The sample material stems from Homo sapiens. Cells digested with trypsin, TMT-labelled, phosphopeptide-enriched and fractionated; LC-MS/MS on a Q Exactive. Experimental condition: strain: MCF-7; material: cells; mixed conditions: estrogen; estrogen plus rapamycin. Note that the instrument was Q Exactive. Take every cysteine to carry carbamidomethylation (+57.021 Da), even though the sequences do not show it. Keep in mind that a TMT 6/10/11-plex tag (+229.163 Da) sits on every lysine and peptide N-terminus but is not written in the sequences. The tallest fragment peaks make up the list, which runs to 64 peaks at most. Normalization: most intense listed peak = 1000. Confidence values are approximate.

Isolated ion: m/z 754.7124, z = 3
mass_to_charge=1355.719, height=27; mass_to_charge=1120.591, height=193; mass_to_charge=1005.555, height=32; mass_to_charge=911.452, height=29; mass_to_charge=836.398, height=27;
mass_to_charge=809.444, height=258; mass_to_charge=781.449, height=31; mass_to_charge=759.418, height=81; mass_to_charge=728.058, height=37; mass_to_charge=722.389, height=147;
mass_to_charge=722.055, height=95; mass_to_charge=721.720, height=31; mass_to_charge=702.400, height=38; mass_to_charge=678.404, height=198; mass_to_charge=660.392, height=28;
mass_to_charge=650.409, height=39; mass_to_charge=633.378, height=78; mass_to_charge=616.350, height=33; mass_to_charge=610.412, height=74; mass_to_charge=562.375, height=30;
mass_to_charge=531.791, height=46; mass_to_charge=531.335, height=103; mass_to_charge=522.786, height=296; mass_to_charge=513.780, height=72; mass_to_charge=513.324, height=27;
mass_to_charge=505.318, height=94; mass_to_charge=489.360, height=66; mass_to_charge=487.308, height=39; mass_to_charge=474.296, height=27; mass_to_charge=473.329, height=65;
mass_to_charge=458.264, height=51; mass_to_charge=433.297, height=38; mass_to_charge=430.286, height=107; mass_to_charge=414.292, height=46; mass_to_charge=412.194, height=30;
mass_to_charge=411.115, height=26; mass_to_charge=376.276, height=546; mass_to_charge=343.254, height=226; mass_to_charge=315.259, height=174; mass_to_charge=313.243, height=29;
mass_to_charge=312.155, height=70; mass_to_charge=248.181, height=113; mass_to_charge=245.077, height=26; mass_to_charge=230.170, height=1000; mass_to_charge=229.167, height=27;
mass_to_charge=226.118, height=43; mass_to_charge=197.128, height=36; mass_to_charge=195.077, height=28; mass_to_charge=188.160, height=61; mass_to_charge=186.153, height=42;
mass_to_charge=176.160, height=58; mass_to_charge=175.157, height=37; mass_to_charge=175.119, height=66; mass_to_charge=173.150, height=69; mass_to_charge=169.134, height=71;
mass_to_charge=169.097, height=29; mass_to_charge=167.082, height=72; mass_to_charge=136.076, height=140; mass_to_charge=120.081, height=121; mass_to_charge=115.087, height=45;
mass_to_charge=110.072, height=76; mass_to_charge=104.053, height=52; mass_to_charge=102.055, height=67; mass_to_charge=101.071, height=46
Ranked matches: {"LSTFMPVDERGS(+79.97)QEK": "99%"}
Mods: phosphorylation on S12
Monoisotopic mass: 2261.1169 Da
Bonds covered: 10 of 14
Observed mass: 2261.115 Da
Residues whose order the peaks leave open: P6-V7, E9-S12
Fragment assignments: 101.071 -> Imm-Q | 102.055 -> Imm-E | 104.053 -> Imm-M | 120.081 -> Imm-F | 169.134 -> PV-CO internal | 197.128 -> PV internal | 230.170 -> intact tag | 245.077 -> DE internal | 312.155 -> PVD internal | 315.259 -> a1 | 343.254 -> b1 | 376.276 -> y1 | 430.286 -> b2 | 458.264 -> y6-H3PO4^2 | 487.308 -> y2-H2O | 505.318 -> y2 | 513.324 -> b3-H2O | 522.786 -> y7-H3PO4^2 | 531.335 -> b3 | 616.350 -> y3-NH3 | 633.378 -> y3 | 650.409 -> a4 | 660.392 -> b4-H2O | 678.404 -> b4 | 702.400 -> y4-H3PO4 | 722.055 -> prec-H3PO4^3 | 722.389 -> prec-H3PO4^3 iso1 | 759.418 -> y5-H3PO4 | 781.449 -> a5 | 809.444 -> b5 | 911.452 -> y14-H3PO4^2 | 1005.555 -> b7 | 1120.591 -> b8 | 1355.719 -> y10-H3PO4